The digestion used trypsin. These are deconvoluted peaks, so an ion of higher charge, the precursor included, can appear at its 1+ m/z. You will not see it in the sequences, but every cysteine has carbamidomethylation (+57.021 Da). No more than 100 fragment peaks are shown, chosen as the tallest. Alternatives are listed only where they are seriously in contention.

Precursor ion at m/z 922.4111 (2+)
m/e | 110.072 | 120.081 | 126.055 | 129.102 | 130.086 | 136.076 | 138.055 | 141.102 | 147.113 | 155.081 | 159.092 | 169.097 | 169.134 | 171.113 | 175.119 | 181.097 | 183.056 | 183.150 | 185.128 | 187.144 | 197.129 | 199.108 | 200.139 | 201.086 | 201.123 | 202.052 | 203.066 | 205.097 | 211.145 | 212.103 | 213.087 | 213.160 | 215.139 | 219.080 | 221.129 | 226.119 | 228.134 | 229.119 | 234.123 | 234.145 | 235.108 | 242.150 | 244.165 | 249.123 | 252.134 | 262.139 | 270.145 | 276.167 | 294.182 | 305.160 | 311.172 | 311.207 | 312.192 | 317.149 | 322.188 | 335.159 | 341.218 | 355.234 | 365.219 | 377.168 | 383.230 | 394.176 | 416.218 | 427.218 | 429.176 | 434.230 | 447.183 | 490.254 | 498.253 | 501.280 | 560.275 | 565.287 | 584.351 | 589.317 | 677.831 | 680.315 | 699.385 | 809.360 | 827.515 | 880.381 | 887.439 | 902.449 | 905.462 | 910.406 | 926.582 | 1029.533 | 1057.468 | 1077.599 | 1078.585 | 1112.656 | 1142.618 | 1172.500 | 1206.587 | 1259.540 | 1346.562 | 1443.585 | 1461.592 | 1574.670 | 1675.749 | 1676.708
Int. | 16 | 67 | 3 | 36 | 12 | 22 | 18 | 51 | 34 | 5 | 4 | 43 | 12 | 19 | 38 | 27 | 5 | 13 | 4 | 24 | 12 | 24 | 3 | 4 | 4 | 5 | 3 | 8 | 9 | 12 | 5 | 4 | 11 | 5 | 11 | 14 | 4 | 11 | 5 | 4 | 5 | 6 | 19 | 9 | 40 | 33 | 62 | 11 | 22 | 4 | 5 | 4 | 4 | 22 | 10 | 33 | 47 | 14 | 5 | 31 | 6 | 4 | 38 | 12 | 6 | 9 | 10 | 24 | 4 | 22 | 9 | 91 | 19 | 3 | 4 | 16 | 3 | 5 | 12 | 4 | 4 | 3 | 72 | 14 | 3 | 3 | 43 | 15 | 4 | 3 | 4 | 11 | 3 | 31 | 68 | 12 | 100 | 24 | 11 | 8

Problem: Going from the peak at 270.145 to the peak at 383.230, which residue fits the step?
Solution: Delta = 113.085; match: leucine or isoleucine (L/I) (residue mass 113.084).

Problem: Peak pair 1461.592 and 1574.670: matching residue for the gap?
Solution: The spacing comes out at 113.078. That corresponds to leucine or isoleucine (L/I), residue mass 113.084.

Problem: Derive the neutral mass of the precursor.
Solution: Result 1842.808 Da; calc: (m/z − 1.00728) × 2.

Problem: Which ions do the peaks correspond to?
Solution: 120.08 -> immonium F; 141.10 -> a2; 159.09 -> immonium W; 169.10 -> b2; 171.11 -> int PT-CO; 175.12 -> y1; 181.10 -> int PT-H2O; 187.14 -> int TL-CO; 197.13 -> int TL-H2O; 199.11 -> int PT; 201.12 -> int LN(deam)-CO; 203.07 -> int N(deam)S; 215.14 -> int TL; 221.13 -> int FT-CO; 229.12 -> int LN(deam); 242.15 -> a3; 249.12 -> int FT; 252.13 -> b3-H2O; 270.15 -> b3; 294.18 -> int PTL-H2O; 305.16 -> y2-NH3; 312.19 -> int PTL; 322.19 -> y2; 355.23 -> a4; 365.22 -> b4-H2O; 383.23 -> b4; 427.22 -> int PTLN(deam); 490.25 -> y3-H2O; 498.25 -> b5; 565.29 -> y4; 680.32 -> y5; 809.36 -> y6; 910.41 -> y7; 1057.47 -> y8; 1172.50 -> y9; 1259.54 -> y10; 1346.56 -> y11; 1443.59 -> y12-H2O; 1461.59 -> y12; 1574.67 -> y13

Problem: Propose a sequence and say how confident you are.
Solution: APTLN(deam)SSDFTEDGWFR, 99%

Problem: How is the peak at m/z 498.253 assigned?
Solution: m/z: 498.253 | Ion: b5 | Description: the first 5 residues (APTLN), charge 1+

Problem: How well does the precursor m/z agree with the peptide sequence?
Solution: Referenced to the computed m/z of 922.4103, the error is +0.9 ppm.